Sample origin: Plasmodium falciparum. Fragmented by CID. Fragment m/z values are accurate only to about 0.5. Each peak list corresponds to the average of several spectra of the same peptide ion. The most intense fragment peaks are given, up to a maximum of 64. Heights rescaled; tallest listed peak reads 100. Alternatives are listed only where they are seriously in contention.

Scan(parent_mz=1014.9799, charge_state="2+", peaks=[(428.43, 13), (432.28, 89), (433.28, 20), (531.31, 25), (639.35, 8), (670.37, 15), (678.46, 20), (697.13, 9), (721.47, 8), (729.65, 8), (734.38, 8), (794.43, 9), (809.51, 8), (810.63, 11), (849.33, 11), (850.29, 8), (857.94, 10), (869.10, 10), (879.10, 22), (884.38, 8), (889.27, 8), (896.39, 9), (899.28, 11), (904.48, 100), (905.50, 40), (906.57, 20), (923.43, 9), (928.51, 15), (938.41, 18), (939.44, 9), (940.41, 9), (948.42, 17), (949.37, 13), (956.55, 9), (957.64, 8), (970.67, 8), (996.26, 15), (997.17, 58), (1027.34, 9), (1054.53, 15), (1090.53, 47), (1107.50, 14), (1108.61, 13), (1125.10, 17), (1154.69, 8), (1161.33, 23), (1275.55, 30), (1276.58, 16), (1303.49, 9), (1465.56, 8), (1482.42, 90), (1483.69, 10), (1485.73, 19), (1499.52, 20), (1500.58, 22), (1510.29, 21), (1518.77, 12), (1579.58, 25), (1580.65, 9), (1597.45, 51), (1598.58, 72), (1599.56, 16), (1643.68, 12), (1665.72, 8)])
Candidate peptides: {"SSVLS[+79.9663]SLNADAPEFVPSTK": "low, 45%", "SSVLSS[+79.9663]LNADAPEFVPSTK": "very low, 30%", "SS[+79.9663]VLSSLNADAPEFVPSTK": "very low, 15%", "S[+79.9663]SVLSSLNADAPEFVPSTK": "very low, 10%"}
Ions assigned, taking the likeliest candidate: 904.48 -> y8, 432.28 -> y4, 1597.45 -> b15, 1090.53 -> y10, 905.50 -> y8 isotope, 1275.55 -> y12, 531.31 -> y5, 1579.58 -> b15-H2O, 1161.33 -> y11, 433.28 -> y4 isotope, 678.46 -> y6, 1276.58 -> y12 isotope, 1054.53 -> b10, 1107.50 -> b11-H2O, 1027.34 -> b11-H3PO4, 956.55 -> b10-H3PO4, 729.65 -> y14-H2O^2+